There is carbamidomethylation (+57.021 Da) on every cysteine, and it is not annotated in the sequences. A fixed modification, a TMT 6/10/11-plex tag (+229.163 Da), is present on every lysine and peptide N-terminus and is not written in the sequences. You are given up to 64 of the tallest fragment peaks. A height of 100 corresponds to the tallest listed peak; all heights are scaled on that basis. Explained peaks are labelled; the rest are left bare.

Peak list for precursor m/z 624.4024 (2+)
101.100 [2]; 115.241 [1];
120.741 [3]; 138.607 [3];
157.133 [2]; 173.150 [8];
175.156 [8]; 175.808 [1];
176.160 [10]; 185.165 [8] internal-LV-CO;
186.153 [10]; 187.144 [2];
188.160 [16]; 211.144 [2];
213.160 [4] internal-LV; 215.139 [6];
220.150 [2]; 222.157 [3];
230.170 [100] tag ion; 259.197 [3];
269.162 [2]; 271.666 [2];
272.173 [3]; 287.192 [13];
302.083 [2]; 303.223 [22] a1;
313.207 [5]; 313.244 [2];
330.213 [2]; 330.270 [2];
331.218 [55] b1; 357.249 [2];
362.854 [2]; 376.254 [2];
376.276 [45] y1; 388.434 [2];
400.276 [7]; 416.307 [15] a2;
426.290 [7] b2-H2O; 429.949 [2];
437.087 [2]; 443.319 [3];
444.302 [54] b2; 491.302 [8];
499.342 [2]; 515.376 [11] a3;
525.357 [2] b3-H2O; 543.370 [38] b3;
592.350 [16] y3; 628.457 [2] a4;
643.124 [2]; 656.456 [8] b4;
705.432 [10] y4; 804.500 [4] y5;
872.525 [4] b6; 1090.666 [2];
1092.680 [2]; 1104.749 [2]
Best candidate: TLVLESK (confidence 45%); else TLVELSK (confidence 10%)
The peaks leave doubt about the order of one residue pair.

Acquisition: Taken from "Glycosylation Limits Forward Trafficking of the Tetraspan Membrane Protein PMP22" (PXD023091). Biological source: Homo sapiens. The study asks how N-glycosylation and ER quality control factors limit plasma membrane trafficking of PMP22 and its Charcot-Marie-Tooth disease variants. Myc-tagged wild type, glycosylation-deficient N41Q and unstable L16P PMP22 were expressed in HEK293 cells and co-immunoprecipitated with anti-myc beads; interacting proteins were quantified by TMT 6-plex against mock (untagged) controls. Recorded for this sample: strain: HEK293; material: cell lysate; treatment: anti-myc co-immunoprecipitation (PMP22 bait); extract: anti-myc immunoprecipitate; method: TMT 6-plex, MudPIT LC-MS/MS. For digestion, trypsin was used. Fragmentation by HCD.